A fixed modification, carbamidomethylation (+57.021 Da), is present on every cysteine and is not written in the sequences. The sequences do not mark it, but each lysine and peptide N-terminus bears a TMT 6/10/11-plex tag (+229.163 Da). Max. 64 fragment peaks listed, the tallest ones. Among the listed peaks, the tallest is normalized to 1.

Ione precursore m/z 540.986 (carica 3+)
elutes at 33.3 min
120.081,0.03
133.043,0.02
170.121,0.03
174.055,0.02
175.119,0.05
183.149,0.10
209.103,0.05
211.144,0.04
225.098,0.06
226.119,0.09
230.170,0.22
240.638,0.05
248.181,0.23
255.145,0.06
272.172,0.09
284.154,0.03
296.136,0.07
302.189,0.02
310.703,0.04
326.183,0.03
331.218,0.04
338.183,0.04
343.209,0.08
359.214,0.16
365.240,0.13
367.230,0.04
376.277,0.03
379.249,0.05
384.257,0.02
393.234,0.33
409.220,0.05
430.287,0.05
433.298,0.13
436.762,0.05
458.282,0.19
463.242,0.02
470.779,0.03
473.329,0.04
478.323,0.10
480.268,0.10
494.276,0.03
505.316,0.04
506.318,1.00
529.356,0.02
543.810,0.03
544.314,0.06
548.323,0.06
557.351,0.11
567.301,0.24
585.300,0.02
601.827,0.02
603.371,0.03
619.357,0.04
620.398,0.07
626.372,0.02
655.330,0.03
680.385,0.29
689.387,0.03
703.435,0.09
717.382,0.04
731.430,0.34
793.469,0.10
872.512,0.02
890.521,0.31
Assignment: YLPQPLLSHAPR
Confidence in the match: firm
Theoretical neutral mass: 1619.9351 Da | Matched intensity: 72% | Protein's organism: Rattus norvegicus
Peak labels:
b2: 506.318
b4: 731.430
b1: 393.234
y8: 890.521
y6: 680.385
y5: 567.301
cleaved tag: 230.170
a1: 365.240
y7: 793.469
internal LP-CO: 183.149
y4: 480.268
a2: 478.323
a4: 703.435
internal PQ: 226.119
y2: 272.172
y3: 343.209
internal SHA: 296.136
internal PLLSH: 548.323
y2-NH3: 255.145
internal SH: 225.098
y8-H2O++: 436.762
internal HA: 209.103
y1: 175.119
y4++: 240.638
internal LSHA: 409.220
internal PLLSHA: 619.357
internal LP: 211.144
internal LSH: 338.183
y5++: 284.154
y3-NH3: 326.183
b3: 603.371
y8-H2O: 872.512
y4-NH3: 463.242

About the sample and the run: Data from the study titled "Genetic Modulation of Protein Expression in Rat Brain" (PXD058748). This one is from Rattus norvegicus. Sample details: material: whole brain. The protease used was trypsin. Instrument: Orbitrap Fusion, HCD.